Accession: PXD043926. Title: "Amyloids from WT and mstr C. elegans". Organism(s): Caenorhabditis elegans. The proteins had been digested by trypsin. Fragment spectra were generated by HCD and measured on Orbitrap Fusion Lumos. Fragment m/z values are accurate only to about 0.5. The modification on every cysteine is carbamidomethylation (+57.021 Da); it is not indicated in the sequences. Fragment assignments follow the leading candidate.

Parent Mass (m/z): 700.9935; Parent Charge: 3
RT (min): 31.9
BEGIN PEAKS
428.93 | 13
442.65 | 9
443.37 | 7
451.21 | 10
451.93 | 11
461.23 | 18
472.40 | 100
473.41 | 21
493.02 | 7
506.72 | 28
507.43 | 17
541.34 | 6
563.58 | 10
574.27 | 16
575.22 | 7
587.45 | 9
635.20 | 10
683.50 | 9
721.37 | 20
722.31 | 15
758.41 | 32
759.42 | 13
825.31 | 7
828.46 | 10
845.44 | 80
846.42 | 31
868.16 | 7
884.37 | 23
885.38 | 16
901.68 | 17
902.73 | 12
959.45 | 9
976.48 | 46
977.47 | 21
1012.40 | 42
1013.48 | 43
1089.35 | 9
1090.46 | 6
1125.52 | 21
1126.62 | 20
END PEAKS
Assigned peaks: 472.40 -> y4; 758.41 -> y7 +GND; 845.44 -> y8 +S; 976.48 -> y9 +M; 461.23 -> b3 +CYH; 574.27 -> b4 +I; 721.37 -> b5 +F; 884.37 -> b6 +Y; 442.65 -> b6++; 1012.40 -> b7 +Q; 506.72 -> b7++; 1125.52 -> b8 +I; 563.58 -> b8++; 828.46 -> y8-NH3; 959.45 -> y9-NH3; 473.41 -> y4 iso1; 575.22 -> b4 iso1; 759.42 -> y7 iso1; 846.42 -> y8 iso1; 885.38 -> b6 iso1; 977.47 -> y9 iso1
Candidates, best first:
* CYHIFYQIMSGNDPSLR (high, 99%)
Mods: only the fixed ones
Chemical formula: C93H137N25O27S2
Monoisotopic mass: 2099.9557 Da
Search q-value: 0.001
Taxon: Caenorhabditis elegans
Neutral mass: 2099.959 Da
Residues the ladder does not order: C1-H3, G11-D13, P14-R17